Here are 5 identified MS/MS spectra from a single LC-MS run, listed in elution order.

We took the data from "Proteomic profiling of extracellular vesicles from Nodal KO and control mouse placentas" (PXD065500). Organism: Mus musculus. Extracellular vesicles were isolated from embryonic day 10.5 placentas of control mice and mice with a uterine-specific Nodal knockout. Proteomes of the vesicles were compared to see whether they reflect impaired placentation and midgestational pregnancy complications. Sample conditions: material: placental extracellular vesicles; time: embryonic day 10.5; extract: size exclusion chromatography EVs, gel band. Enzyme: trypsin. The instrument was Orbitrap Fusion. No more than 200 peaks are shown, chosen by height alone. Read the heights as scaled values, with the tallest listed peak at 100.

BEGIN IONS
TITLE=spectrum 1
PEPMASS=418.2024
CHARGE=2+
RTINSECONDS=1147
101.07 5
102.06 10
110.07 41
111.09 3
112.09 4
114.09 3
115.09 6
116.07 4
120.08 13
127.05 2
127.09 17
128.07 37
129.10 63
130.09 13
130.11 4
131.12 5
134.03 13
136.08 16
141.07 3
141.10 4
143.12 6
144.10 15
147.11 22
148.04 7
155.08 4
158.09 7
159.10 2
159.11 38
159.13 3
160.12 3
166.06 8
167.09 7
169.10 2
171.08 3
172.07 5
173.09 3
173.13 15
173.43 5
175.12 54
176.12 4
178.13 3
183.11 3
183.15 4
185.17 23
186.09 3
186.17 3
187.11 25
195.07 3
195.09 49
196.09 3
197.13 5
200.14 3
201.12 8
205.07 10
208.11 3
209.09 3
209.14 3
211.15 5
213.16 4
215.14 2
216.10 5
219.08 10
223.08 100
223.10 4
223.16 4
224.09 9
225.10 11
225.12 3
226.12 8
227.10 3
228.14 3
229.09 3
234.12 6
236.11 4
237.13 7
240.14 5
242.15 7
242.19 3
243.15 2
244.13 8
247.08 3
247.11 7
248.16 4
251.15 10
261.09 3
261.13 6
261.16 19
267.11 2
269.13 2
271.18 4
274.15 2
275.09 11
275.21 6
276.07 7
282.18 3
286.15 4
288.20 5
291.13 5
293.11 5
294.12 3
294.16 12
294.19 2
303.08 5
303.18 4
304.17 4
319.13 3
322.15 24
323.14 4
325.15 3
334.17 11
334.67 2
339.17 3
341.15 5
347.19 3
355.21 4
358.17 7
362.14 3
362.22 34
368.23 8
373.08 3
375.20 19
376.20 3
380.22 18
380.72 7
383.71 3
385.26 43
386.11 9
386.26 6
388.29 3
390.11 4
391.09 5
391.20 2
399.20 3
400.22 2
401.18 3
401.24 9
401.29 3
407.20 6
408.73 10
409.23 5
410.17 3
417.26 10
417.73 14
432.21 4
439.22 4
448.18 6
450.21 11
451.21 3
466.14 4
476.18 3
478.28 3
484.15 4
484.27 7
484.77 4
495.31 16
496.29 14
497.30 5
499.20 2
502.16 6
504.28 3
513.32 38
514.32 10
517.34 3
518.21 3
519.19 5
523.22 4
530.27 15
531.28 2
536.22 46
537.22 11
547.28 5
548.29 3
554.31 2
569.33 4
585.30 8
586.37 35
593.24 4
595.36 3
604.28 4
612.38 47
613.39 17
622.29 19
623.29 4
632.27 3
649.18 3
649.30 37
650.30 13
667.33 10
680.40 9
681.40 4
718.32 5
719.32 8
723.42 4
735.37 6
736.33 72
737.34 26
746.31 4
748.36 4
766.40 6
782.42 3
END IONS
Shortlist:
* VSLC[+58.0055]NNK, probability 90%
Ion assignments:
| m/z | ion |
|---|---|
| 147.11 | y1 |
| 261.16 | y2 |
| 375.20 | y3 |
| 536.22 | y4 |
| 649.30 | y5 |
| 325.15 | y5++ |
| 736.33 | y6 |
| 187.11 | b2 |
| 129.10 | y1-H2O |
| 130.09 | y1-NH3 |
| 243.15 | y2-H2O |
| 244.13 | y2-NH3 |
| 358.17 | y3-NH3 |
| 518.21 | y4-H2O |
| 519.19 | y4-NH3 |
| 632.27 | y5-NH3 |
| 718.32 | y6-H2O |
| 169.10 | b2-H2O |
| 282.18 | b3-H2O |
| 159.11 | a2 |
| 362.14 | int. SLC[+58.0055] |
| 390.11 | int. C[+58.0055]NN |
| 476.18 | int. SLC[+58.0055]N |
| 130.11 | y1-H2O 13C |
| 160.12 | a2 13C |
| 376.20 | y3 13C |
| 537.22 | y4 13C |
| 650.30 | y5 13C |
| 737.34 | y6 13C |

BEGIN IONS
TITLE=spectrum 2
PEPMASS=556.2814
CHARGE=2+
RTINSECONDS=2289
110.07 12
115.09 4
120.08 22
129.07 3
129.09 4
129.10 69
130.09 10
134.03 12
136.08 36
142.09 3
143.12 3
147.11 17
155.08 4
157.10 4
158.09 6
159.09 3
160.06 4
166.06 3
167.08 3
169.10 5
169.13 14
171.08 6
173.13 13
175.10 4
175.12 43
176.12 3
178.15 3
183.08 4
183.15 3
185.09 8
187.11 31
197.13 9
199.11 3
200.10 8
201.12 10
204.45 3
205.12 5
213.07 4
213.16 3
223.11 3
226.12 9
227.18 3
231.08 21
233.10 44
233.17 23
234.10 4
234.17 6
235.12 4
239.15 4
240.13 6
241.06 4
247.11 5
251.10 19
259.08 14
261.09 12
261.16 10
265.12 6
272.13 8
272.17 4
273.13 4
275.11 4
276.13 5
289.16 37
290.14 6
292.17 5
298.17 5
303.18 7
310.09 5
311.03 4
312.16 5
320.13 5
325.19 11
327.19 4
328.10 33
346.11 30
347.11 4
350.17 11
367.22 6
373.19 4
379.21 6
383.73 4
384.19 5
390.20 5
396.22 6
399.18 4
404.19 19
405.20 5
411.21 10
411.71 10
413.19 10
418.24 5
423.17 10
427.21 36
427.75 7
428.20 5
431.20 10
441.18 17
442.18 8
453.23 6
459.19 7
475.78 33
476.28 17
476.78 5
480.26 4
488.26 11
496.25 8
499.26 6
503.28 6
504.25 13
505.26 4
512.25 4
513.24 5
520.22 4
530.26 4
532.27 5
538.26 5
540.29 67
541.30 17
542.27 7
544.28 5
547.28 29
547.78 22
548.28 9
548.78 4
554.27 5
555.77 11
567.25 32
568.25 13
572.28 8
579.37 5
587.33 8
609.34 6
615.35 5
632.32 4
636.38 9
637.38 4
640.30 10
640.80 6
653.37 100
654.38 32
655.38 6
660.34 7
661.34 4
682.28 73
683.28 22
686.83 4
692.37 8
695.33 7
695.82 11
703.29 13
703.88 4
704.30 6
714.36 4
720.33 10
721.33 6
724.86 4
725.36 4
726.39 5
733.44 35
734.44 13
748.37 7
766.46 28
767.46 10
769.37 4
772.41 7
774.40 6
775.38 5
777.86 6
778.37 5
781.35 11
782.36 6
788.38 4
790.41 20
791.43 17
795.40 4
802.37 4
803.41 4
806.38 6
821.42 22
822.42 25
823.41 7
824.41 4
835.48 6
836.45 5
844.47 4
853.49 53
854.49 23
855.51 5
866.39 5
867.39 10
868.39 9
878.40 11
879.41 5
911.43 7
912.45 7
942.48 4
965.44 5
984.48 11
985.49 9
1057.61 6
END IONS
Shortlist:
* C[+58.0055]PSIILHDR, probability 90%
Ion assignments:
| m/z | ion |
|---|---|
| 175.12 | y1 |
| 290.14 | y2 |
| 427.21 | y3 |
| 540.29 | y4 |
| 653.37 | y5 |
| 327.19 | y5++ |
| 766.46 | y6 |
| 383.73 | y6++ |
| 853.49 | y7 |
| 475.78 | y8++ |
| 259.08 | b2 |
| 346.11 | b3 |
| 459.19 | b4 |
| 572.28 | b5 |
| 822.42 | b7 |
| 158.09 | y1-NH3 |
| 835.48 | y7-H2O |
| 418.24 | y7-H2O++ |
| 241.06 | b2-H2O |
| 328.10 | b3-H2O |
| 441.18 | b4-H2O |
| 554.27 | b5-H2O |
| 134.03 | a1 |
| 231.08 | a2 |
| 431.20 | a4 |
| 544.28 | a5 |
| 547.28 | prec-H2O++ |
| 298.17 | int. PSI |
| 110.07 | Imm-H |
| 176.12 | y1 13C |
| 347.11 | b3 13C |
| 428.20 | y3 13C |
| 442.18 | b4-H2O 13C |
| 476.28 | y8++ 13C |
| 476.78 | y8++ 13C2 |
| 541.30 | y4 13C |
| 547.78 | prec-H2O++ 13C |
| 548.28 | prec-H2O++ 13C2 |
| 548.78 | prec-H2O++ 13C3 |
| 654.38 | y5 13C |
| 655.38 | y5 13C2 |
| 767.46 | y6 13C |
| 823.41 | b7 13C |
| 824.41 | b7 13C2 |
| 854.49 | y7 13C |
| 855.51 | y7 13C2 |
Probable second peptide in the scan: IFQKGESPVDYDGGR (3+, m/z 556.61): b2 261.16, y3 289.16, y4 404.19, y5 567.25, y6 682.28, y7 781.35, b7 790.41, y8 878.40, y9 965.44

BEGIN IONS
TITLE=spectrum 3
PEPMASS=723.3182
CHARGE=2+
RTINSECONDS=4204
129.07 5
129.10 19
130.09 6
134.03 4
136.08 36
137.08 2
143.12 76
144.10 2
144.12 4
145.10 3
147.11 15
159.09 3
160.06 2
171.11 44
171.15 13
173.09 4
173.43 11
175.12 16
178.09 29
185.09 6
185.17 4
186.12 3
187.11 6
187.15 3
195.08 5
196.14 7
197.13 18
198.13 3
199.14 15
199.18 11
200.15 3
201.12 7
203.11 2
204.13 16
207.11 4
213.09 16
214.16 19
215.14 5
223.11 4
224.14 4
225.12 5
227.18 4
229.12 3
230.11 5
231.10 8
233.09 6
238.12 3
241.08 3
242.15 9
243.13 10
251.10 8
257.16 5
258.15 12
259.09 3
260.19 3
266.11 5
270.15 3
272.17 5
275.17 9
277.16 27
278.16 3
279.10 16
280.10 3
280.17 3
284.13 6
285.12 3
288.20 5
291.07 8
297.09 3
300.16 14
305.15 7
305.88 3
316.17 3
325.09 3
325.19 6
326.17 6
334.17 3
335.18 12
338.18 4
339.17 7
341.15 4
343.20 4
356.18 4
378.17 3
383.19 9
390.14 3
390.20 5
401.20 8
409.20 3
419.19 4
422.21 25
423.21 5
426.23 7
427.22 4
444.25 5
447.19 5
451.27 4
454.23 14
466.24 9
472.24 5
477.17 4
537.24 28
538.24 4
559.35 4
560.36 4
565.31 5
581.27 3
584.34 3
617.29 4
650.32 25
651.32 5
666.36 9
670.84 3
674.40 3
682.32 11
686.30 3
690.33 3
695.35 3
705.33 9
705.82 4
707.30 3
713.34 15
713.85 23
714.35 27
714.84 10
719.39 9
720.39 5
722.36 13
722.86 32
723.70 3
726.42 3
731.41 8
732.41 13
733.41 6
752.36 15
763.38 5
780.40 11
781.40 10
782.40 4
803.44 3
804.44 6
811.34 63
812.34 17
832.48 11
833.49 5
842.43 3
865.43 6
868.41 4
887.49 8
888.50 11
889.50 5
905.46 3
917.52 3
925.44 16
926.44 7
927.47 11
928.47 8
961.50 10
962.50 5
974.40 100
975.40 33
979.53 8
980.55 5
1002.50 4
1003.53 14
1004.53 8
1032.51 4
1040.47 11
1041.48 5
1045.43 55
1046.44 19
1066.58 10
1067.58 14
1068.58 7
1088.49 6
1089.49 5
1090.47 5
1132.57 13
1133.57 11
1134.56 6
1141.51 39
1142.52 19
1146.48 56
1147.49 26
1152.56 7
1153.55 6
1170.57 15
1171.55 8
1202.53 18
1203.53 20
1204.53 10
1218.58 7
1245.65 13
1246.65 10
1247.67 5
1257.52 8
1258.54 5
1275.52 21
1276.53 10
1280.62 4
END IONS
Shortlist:
* GLETAYC[+58.0055]IDSMGK, probability 90%
Ion assignments:
| m/z | ion |
|---|---|
| 147.11 | y1 |
| 204.13 | y2 |
| 335.18 | y3 |
| 422.21 | y4 |
| 537.24 | y5 |
| 650.32 | y6 |
| 811.34 | y7 |
| 974.40 | y8 |
| 1045.43 | y9 |
| 1146.48 | y10 |
| 1275.52 | y11 |
| 171.11 | b2 |
| 300.16 | b3 |
| 401.20 | b4 |
| 472.24 | b5 |
| 129.10 | y1-H2O |
| 130.09 | y1-NH3 |
| 186.12 | y2-H2O |
| 187.11 | y2-NH3 |
| 1257.52 | y11-H2O |
| 383.19 | b4-H2O |
| 454.23 | b5-H2O |
| 617.29 | b6-H2O |
| 143.12 | a2 |
| 444.25 | a5 |
| 145.10 | int. TA-CO |
| 173.09 | int. TA |
| 201.12 | int. ID-CO |
| 203.11 | int. ET-CO |
| 213.09 | int. ET-H2O |
| 215.14 | int. LE-CO |
| 225.12 | int. LE-H2O |
| 229.12 | int. ID |
| 231.10 | int. ET |
| 243.13 | int. LE |
| 297.09 | int. YC[+58.0055]-CO |
| 325.09 | int. YC[+58.0055] |
| 390.14 | int. C[+58.0055]ID |
| 447.19 | int. IDSM |
| 477.17 | int. C[+58.0055]IDS |
| 136.08 | Imm-Y |
| 137.08 | Imm-Y 13C |
| 144.12 | a2 13C |
| 423.21 | y4 13C |
| 538.24 | y5 13C |
| 651.32 | y6 13C |
| 812.34 | y7 13C |
| 975.40 | y8 13C |
| 1046.44 | y9 13C |
| 1147.49 | y10 13C |
| 1258.54 | y11-H2O 13C |
| 1276.53 | y11 13C |

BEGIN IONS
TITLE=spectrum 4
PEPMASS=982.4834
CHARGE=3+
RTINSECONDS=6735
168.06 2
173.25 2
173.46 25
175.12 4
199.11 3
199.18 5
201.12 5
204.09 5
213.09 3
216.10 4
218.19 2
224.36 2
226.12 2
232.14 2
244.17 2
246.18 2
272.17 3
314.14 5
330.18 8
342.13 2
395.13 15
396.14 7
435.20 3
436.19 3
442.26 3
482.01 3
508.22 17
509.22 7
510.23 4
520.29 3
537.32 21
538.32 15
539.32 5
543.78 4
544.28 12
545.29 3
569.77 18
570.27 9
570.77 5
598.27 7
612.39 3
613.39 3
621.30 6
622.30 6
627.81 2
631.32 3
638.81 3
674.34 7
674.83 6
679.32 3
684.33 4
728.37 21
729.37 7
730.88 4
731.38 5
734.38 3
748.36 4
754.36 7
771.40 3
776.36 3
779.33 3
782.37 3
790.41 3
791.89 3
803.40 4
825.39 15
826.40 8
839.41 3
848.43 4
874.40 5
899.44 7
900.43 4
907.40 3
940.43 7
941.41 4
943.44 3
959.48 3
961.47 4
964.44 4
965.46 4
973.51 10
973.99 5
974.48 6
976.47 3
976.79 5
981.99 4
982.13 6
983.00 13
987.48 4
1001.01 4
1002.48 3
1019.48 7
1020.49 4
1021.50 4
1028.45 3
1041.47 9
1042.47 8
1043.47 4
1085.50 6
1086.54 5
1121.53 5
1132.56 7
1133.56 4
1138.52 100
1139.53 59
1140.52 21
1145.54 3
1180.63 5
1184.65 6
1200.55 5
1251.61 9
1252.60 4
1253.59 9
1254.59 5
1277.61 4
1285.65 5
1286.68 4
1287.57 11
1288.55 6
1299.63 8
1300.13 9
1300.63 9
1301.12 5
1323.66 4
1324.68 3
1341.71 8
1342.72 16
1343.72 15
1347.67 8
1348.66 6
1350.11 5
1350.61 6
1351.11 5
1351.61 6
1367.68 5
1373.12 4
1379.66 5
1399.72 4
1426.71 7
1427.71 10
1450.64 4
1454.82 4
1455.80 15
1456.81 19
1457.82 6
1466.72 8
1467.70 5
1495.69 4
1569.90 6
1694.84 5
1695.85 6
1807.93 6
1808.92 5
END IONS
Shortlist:
* LSFPEDGAEHGLLLSGALPTDAGVYVC[+58.0055]R, probability 90%
Ion assignments:
| m/z | ion |
|---|---|
| 175.12 | y1 |
| 435.20 | y3 |
| 598.27 | y4 |
| 754.36 | y6 |
| 825.39 | y7 |
| 940.43 | y8 |
| 1041.47 | y9 |
| 1138.52 | y10 |
| 569.77 | y10++ |
| 1251.61 | y11 |
| 1379.66 | y13 |
| 1466.72 | y14 |
| 790.41 | y15++ |
| 1299.63 | y25++ |
| 201.12 | b2 |
| 1253.59 | b12 |
| 1694.84 | b17 |
| 1807.93 | b18 |
| 330.18 | b3-H2O |
| 731.38 | b14-H2O++ |
| 803.40 | b16-H2O++ |
| 976.47 | prec-H2O+++ |
| 976.79 | prec-NH3+++ |
| 216.10 | int. SGA |
| 314.14 | int. PTD |
| 342.13 | int. PED |
| 570.27 | y10++ 13C |
| 570.77 | y10++ 13C2 |
| 826.40 | y7 13C |
| 1042.47 | y9 13C |
| 1043.47 | y9 13C2 |
| 1139.53 | y10 13C |
| 1140.52 | y10 13C2 |
| 1252.60 | y11 13C |
| 1254.59 | b12 13C |
| 1300.13 | y25++ 13C |
| 1300.63 | y25++ 13C2 |
| 1301.12 | y25++ 13C3 |
| 1467.70 | y14 13C |
| 1695.85 | b17 13C |
| 1808.92 | b18 13C |

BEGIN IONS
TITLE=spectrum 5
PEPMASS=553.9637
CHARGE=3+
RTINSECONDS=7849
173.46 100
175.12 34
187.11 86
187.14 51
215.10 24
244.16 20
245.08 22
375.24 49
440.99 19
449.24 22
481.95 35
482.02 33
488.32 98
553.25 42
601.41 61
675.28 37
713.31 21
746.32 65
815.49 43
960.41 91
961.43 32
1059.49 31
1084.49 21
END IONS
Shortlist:
* ERLC[+58.0055]DAVDVLLSLR, probability 90%
Ion assignments:
| m/z | ion |
|---|---|
| 175.12 | y1 |
| 375.24 | y3 |
| 488.32 | y4 |
| 601.41 | y5 |
| 815.49 | y7 |
| 675.28 | b5 |
| 746.32 | b6 |
| 960.41 | b8 |
| 1059.49 | b9 |
| 187.11 | int. VD-CO |
| 215.10 | int. VD |